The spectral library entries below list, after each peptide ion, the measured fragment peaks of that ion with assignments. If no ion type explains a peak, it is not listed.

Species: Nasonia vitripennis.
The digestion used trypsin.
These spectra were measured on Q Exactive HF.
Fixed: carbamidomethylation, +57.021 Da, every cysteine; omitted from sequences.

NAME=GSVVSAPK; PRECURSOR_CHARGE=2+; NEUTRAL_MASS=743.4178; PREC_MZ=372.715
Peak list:
- 60.05=4 (Imm-S)
- 70.07=20 (Imm-P)
- 72.08=100 (Imm-V)
- 84.08=27 (Imm-K-NH3)
- 117.07=23 (a2)
- 129.10=39 (y1-H2O)
- 130.09=13 (y1-NH3)
- 145.06=22 (b2)
- 147.11=35 (y1)
- 159.08=16 (SA internal)
- 159.11=9 (SV-CO internal)
- 169.10=3 (AP internal)
- 171.15=21 (VV-CO internal)
- 187.11=7 (SV internal)
- 199.14=10 (VV internal)
- 226.12=40 (b3-H2O)
- 226.15=9 (y2-H2O)
- 244.13=9 (b3)
- 244.17=73 (y2)
- 315.20=12 (y3)
- 363.71=4 (parent-H2O²⁺)
- 402.23=52 (y4)
- 501.30=65 (y5)
- 600.37=16 (y6)
END
Est. probability: 99%

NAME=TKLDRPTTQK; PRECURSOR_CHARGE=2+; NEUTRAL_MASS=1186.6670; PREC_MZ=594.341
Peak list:
- 84.05=4 (Imm-Q-NH3)
- 84.08=21 (Imm-K-NH3)
- 86.10=3 (Imm-L/I)
- 101.07=3 (Imm-Q)
- 129.10=100 (y1-H2O)
- 129.11=3 (Imm-R)
- 130.09=9 (y1-NH3)
- 147.11=23 (y1)
- 212.14=7 (b2-H2O)
- 230.15=21 (b2)
- 257.16=3 (y2-H2O)
- 258.14=8 (y2-NH3)
- 275.17=2 (y2)
- 325.22=3 (b3-H2O)
- 343.23=7 (b3)
- 376.22=2 (y3)
- 458.26=7 (b4)
- 479.77=2 (y8²⁺)
- 512.28=2 (b9-H2O²⁺)
- 521.28=3 (b9²⁺)
- 543.82=14 (y9²⁺)
- 574.32=4 (y5)
- 585.33=14 (parent-H2O²⁺)
- 585.83=17 (parent-NH3²⁺)
- 614.36=12 (b5)
- 730.42=13 (y6)
- 828.41=2 (y7-NH3)
- 845.44=13 (y7)
- 895.50=7 (b8-H2O)
- 940.51=2 (y8-H2O)
- 941.51=8 (y8-NH3)
- 958.53=47 (y8)
- 1041.58=13 (b9)
END
Est. probability: 99%

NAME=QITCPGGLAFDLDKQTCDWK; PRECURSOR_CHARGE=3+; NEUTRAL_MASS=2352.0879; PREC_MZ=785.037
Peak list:
- 214.16=49 (a2)
- 228.13=57 (GGL internal)
- 242.15=19 (b2)
- 299.17=48 (GGLA internal)
- 325.19=18 (b3-H2O)
- 326.17=13 (b3-NH3)
- 333.19=45 (y2)
- 343.20=9 (b3)
- 396.23=10 (PGGLA internal)
- 485.21=9 (b4-H2O)
- 709.30=9 (y5)
- 779.03=21 (parent-H2O³⁺)
- 779.37=32 (parent-NH3³⁺)
- 837.35=11 (y6)
- 848.90=9 (y14²⁺)
- 877.42=17 (y15²⁺)
- 917.44=12 (y16-NH3²⁺)
- 925.94=100 (y16²⁺)
- 965.45=14 (y7)
- 1001.95=11 (b18-H2O²⁺)
- 1005.96=13 (y17²⁺)
- 1056.48=22 (y18²⁺)
- 1080.48=13 (y8)
- 1142.54=10 (b11-H2O)
- 1193.57=9 (y9)
- 1308.60=15 (y10)
- 1455.66=14 (y11)
- 1526.71=11 (y12)
END
Est. probability: 99%

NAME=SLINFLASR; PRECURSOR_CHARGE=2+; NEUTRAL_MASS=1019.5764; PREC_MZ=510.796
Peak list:
- 86.10=100 (Imm-L/I)
- 87.06=3 (Imm-N)
- 120.08=18 (Imm-F)
- 157.13=4 (LA-CO internal)
- 158.09=2 (y1-NH3)
- 173.13=24 (a2)
- 175.12=13 (y1)
- 183.11=2 (b2-H2O)
- 185.13=3 (LA internal)
- 199.18=18 (LI-CO internal)
- 201.12=27 (b2)
- 227.18=9 (LI internal)
- 228.13=3 (IN internal)
- 233.16=7 (FL-CO internal)
- 261.16=4 (FL internal)
- 262.15=3 (y2)
- 333.19=5 (y3)
- 375.20=2 (INF internal)
- 446.27=6 (y4)
- 593.34=6 (y5)
- 707.38=16 (y6)
- 820.47=9 (y7)
END
Est. probability: 99%

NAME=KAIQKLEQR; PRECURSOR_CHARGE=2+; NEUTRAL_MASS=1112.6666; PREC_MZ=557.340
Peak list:
- 84.08=100 (Imm-K-NH3)
- 86.10=18 (Imm-L/I)
- 101.07=4 (Imm-Q)
- 101.11=13 (a1)
- 112.09=5 (Imm-R-NH3)
- 157.13=7 (AI-CO internal)
- 175.12=49 (y1)
- 182.13=7 (b2-H2O)
- 183.11=7 (b2-NH3)
- 185.13=5 (AI internal)
- 200.14=20 (b2)
- 242.15=16 (IQ internal)
- 295.21=13 (b3-H2O)
- 303.18=65 (y2)
- 313.19=6 (AIQ internal)
- 313.22=26 (b3)
- 392.22=6 (y6-H2O²⁺)
- 392.72=14 (y6-NH3²⁺)
- 401.23=5 (y6²⁺)
- 424.25=13 (b4-NH3)
- 432.22=18 (y3)
- 441.29=5 (b4)
- 457.78=21 (y7²⁺)
- 493.29=37 (y8²⁺)
- 545.30=34 (y4)
- 548.34=5 (parent-H2O²⁺)
- 548.83=46 (parent-NH3²⁺)
- 569.38=6 (b5)
- 673.40=62 (y5)
- 784.44=8 (y6-NH3)
- 801.46=69 (y6)
- 811.51=6 (b7)
- 914.54=48 (y7)
- 985.58=32 (y8)
END
Est. probability: 99%